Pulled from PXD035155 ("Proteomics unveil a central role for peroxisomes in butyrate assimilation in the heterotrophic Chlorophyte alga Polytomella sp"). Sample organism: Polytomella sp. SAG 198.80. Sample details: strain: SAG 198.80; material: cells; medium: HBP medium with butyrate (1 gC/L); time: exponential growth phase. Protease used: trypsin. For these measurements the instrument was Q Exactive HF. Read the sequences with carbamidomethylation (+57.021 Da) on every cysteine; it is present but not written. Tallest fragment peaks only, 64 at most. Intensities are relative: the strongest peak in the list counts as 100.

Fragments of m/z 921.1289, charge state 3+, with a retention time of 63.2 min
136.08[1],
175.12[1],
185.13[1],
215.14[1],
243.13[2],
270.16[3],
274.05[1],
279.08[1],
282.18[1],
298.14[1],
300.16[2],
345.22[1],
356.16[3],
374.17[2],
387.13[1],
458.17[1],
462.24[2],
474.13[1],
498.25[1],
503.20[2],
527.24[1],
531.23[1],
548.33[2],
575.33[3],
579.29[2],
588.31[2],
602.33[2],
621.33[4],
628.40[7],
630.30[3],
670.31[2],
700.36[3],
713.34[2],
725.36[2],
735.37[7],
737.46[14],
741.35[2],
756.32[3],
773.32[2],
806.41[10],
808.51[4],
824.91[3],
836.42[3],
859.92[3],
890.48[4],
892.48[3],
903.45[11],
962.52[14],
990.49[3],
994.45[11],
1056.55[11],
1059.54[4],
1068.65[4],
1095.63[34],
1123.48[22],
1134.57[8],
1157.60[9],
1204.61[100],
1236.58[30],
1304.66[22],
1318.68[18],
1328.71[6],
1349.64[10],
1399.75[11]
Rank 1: SNSLEVNEALNQLLIEEEDFEGLR, 0.90
Mods: none | Formula: C118H189N31O45 | Calculated monoisotopic mass: 2760.3454 Da | Protein: Clathrin heavy chain (PPAR00522_LOCUS12783, A0A7S0V4E8) | Position in protein: 1464-1487
Ions assigned:
175.12: y1
345.22: y3
621.33: y5
994.45: y8
1123.48: y9
1236.58: y10
1349.64: y11
531.23: b5
630.30: b6
Probably co-isolated: ALDCEVIGVSIDSVFTHLAFSQTPR (3+), giving b2 185.13, y7 806.41, y9 1056.55, y10 1157.60, y11 1304.66